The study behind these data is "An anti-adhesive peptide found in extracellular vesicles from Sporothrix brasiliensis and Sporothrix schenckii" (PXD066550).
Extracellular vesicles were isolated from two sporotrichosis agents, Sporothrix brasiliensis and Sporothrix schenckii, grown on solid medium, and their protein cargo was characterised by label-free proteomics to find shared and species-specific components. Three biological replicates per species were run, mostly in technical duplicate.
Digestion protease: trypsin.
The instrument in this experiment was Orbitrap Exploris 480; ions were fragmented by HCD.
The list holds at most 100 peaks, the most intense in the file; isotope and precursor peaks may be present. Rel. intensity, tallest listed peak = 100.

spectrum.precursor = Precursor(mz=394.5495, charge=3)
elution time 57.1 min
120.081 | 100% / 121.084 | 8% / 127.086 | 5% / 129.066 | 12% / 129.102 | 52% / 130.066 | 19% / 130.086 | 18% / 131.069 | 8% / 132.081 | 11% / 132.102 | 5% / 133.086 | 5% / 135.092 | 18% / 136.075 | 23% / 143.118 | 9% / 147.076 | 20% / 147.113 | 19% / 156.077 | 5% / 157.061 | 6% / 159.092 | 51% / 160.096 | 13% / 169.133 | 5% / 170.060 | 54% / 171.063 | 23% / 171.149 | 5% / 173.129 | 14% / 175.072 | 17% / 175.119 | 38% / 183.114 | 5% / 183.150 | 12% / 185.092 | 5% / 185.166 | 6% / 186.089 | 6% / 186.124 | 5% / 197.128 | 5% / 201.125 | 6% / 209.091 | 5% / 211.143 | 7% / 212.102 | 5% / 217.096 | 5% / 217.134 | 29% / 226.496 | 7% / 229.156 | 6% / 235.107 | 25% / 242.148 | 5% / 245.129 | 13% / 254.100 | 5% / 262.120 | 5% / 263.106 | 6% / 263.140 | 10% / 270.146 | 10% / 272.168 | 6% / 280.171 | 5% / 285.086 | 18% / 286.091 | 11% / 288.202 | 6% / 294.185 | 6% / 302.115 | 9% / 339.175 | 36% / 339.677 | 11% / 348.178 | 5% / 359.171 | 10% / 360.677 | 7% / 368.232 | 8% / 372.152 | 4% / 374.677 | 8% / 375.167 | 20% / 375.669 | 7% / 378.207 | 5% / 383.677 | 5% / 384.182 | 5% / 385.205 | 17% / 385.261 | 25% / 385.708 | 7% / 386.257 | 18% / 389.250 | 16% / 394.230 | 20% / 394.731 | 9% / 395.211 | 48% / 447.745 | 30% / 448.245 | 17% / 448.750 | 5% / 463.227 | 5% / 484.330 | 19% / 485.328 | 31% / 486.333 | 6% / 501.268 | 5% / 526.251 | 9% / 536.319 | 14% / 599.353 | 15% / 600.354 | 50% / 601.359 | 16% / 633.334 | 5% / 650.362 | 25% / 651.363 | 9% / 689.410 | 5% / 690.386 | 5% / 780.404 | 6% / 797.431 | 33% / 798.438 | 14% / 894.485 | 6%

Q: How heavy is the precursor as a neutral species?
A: Neutral mass = 3 × (m/z − 1.00728) = 1180.627 Da.

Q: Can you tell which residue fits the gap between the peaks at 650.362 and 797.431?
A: The two peaks differ by 147.069; this matches phenylalanine (F), residue mass 147.068.

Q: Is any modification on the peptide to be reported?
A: None.

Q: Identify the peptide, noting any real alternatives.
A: SSLPFNFGGKK, confident

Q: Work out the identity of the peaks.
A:
| m/z | ion |
|---|---|
| 120.081 | imm(F) |
| 129.102 | y(1)-H2O |
| 797.431 | y(7) |
| 447.745 | y(8)^2 |
| 650.362 | y(6) |
| 147.076 | a(2) |
| 147.113 | y(1) |
| 130.086 | y(1)-NH3 |
| 175.072 | b(2) |
| 448.245 | y(8)^2 isotope |
| 385.205 | b(4) |
| 389.250 | y(4) |
| 536.319 | y(5) |
| 798.438 | y(7) isotope |
| 270.146 | b(3)-H2O |
| 359.171 | internal PFN |
| 651.363 | y(6) isotope |
| 121.084 | imm(F) isotope |
| 894.485 | y(8) |
| 780.404 | y(7)-NH3 |
| 157.061 | b(2)-H2O |
| 448.750 | y(8)^2 2nd isotope |
| 262.120 | internal FGG |
| 633.334 | y(6)-NH3 |

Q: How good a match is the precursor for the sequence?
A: From the calculated m/z, 394.5486, an error of +2.2 ppm follows.